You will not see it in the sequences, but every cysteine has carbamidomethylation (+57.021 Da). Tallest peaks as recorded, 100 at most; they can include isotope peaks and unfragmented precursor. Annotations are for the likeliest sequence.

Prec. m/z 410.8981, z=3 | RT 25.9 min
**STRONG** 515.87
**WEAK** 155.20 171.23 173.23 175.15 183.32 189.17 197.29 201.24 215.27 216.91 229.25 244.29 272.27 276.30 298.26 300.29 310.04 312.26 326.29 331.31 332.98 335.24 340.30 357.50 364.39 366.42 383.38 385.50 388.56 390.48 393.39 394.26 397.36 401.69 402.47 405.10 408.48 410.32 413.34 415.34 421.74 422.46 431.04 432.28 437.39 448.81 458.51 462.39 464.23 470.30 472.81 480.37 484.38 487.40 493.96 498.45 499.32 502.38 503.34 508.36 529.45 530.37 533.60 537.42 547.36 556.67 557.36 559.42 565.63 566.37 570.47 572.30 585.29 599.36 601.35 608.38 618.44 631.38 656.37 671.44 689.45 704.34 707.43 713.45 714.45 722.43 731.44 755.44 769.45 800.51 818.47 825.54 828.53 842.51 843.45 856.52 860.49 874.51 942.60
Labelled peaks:
y3++: 216.91
y6++: 366.42
y7++: 431.04
y8++: 480.37
y9++: 515.87
y10++: 565.63
b2: 201.24
y4-NH3: 530.37
y5-NH3: 601.35
y6-NH3: 714.45
y7-NH3: 843.45
a2: 173.23
Best candidate: TVAVELADRTR
Est. probability: 0.99
Mods: none
Chemical formula: C51H91N17O18
Calculated monoisotopic mass: 1229.6728 Da
Mass error: -0.3 ppm
Share of listed intensity explained: 59%

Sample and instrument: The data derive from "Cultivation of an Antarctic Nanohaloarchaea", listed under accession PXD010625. Conditions of this sample: run type: fraction series; organism: Candidatus Nanohaloarchaeum antarcticus with Halorubrum lacusprofundi (enrichment co-culture); material: cells (whole cell protein extract); extract: SDS-PAGE gel slice, in-gel trypsin digest; fraction: gel slice 52-95 kDa. Protease for the digest: trypsin. Instrument used: Orbitrap Fusion Lumos. Expect fragment mass errors of up to 0.5 m/z.